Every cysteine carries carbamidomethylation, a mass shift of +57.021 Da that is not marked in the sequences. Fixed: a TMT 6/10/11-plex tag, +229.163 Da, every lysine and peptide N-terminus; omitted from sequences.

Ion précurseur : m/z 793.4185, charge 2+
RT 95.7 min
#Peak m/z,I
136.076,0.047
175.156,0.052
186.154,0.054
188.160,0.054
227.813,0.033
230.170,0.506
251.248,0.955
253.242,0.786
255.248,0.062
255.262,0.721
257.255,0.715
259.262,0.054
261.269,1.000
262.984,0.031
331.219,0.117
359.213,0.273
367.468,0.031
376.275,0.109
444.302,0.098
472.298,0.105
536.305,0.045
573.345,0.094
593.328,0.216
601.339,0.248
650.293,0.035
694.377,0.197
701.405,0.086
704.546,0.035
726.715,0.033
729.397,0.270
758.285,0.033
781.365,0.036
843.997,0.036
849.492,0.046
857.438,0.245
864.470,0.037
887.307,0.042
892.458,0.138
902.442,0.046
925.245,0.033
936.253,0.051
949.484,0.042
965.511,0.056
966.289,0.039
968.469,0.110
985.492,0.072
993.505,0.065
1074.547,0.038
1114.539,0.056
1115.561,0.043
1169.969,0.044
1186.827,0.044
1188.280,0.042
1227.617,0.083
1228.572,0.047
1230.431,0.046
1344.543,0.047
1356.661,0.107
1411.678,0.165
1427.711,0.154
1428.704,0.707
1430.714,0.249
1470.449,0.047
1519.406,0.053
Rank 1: ELEQYTGCK
ID confidence: 0.99
Competing matches: none found
Modified residues: only the fixed ones; Elemental formula: C63[13C]8H114N14[15N]2O22S; Precursor mass error: +0.1 ppm; Protein's organism: Mytilus galloprovincialis; Precursor neutral mass: 1584.822 Da
Ion assignments:
mz,ion
136.076,imm(Y)
230.170,whole tag
331.219,a1
359.213,b1
376.275,y1
444.302,a2
472.298,b2
536.305,y2
573.345,a3
593.328,y3
601.339,b3
694.377,y4
701.405,a4
729.397,b4
857.438,y5
864.470,a5
892.458,b5
965.511,a6
968.469,y6-NH3
985.492,y6
993.505,b6
1114.539,y7
1227.617,y8

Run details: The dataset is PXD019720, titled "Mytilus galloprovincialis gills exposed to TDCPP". The sample comes from Mytilus galloprovincialis. Experimental condition: run type: fraction series; material: gills; mixed conditions: control, solvent control (acetone) and TDCPP 10 µg/L at 7 and 28 days; extract: high pH reversed-phase peptide fraction; fraction: fraction 3. The protein sample was treated with trypsin for digestion. The instrument used was LTQ Orbitrap Elite.